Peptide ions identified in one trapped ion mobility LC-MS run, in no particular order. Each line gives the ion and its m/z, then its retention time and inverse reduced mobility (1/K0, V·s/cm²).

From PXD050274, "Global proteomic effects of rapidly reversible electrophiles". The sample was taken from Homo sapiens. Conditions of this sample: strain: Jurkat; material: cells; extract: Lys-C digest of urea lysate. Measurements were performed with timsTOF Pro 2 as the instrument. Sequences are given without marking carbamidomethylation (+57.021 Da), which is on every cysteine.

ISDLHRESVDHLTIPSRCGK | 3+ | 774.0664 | 23.2 min | 0.933
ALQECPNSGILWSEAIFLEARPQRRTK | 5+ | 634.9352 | 39.8 min | 0.858
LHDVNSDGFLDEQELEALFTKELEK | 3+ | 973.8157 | 46.7 min | 1.092
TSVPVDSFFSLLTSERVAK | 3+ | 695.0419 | 46.8 min | 0.923
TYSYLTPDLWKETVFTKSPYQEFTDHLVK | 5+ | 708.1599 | 44.0 min | 0.937
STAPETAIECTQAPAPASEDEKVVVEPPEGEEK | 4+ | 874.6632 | 30.0 min | 1.058
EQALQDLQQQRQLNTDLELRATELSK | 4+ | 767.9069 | 34.5 min | 0.944
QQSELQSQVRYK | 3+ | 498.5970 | 19.9 min | 0.799
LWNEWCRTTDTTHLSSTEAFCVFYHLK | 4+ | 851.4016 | 40.9 min | 1.039
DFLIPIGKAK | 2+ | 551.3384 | 34.7 min | 0.899
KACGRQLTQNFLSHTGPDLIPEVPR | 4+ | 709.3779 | 30.6 min | 0.928
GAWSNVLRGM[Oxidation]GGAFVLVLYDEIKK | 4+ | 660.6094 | 47.4 min | 0.919
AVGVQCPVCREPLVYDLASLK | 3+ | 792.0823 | 39.5 min | 0.929
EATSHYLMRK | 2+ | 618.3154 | 16.0 min | 0.909
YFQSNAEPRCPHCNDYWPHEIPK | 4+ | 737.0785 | 27.8 min | 0.939
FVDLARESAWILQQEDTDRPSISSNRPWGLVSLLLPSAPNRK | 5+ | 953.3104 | 48.4 min | 1.118
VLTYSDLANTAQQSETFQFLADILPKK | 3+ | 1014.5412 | 51.1 min | 1.171
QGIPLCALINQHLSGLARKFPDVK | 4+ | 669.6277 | 42.0 min | 0.920
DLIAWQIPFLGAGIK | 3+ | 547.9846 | 54.5 min | 0.821
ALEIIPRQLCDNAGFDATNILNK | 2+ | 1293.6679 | 41.5 min | 1.268
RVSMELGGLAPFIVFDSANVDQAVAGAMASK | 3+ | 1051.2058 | 51.6 min | 1.066
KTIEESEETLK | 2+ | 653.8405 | 19.0 min | 0.937
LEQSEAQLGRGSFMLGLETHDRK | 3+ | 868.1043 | 30.6 min | 1.069
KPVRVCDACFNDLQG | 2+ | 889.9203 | 26.9 min | 1.069
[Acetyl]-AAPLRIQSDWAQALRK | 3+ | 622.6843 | 38.0 min | 0.859
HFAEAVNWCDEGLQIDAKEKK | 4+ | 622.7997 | 29.7 min | 0.863
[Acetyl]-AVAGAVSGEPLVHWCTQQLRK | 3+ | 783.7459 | 36.8 min | 0.963
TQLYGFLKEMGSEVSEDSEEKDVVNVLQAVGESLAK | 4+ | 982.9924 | 54.4 min | 0.974
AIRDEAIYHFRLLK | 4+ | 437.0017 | 31.2 min | 0.719
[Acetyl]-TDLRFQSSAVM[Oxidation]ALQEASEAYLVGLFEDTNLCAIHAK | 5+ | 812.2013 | 53.2 min | 0.962
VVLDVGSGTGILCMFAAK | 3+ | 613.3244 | 47.8 min | 0.902
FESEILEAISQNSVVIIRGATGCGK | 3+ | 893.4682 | 49.3 min | 1.110
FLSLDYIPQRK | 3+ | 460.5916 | 33.4 min | 0.722
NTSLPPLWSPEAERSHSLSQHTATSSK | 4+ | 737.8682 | 28.6 min | 0.929
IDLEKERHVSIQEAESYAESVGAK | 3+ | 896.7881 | 33.4 min | 0.975
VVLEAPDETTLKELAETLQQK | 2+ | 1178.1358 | 44.8 min | 1.263
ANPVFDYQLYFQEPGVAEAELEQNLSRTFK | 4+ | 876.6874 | 51.9 min | 1.073
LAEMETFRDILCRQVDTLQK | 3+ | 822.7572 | 41.3 min | 0.969
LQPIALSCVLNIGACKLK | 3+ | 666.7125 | 42.9 min | 0.913
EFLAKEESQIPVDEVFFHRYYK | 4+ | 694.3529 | 37.4 min | 0.896
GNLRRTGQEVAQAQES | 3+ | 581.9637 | 17.2 min | 0.762
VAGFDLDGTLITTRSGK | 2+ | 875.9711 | 35.5 min | 1.129
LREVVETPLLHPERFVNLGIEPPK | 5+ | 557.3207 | 38.7 min | 0.910
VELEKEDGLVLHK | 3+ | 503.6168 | 25.4 min | 0.782
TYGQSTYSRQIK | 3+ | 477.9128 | 18.3 min | 0.768
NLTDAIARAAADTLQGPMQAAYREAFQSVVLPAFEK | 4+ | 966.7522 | 56.7 min | 1.113
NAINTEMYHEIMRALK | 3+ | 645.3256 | 38.4 min | 0.872
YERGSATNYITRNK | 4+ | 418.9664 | 18.0 min | 0.719
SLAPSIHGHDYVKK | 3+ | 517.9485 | 18.8 min | 0.784
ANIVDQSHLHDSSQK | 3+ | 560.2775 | 18.0 min | 0.771
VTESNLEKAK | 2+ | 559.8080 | 14.9 min | 0.882
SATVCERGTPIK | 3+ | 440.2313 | 17.4 min | 0.765
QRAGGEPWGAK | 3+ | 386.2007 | 17.9 min | 0.714
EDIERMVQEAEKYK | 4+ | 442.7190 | 33.4 min | 0.736
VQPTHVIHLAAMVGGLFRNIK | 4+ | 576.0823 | 41.7 min | 0.863
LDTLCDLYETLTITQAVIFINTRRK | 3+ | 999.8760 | 54.9 min | 1.084
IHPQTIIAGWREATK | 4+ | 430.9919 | 30.0 min | 0.737
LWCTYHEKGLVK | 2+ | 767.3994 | 24.0 min | 1.022
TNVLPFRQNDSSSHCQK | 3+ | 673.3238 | 21.9 min | 0.873
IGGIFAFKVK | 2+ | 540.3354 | 34.7 min | 0.892
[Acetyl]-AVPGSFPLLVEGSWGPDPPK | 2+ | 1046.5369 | 52.9 min | 1.250
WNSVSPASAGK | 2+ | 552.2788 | 21.4 min | 0.837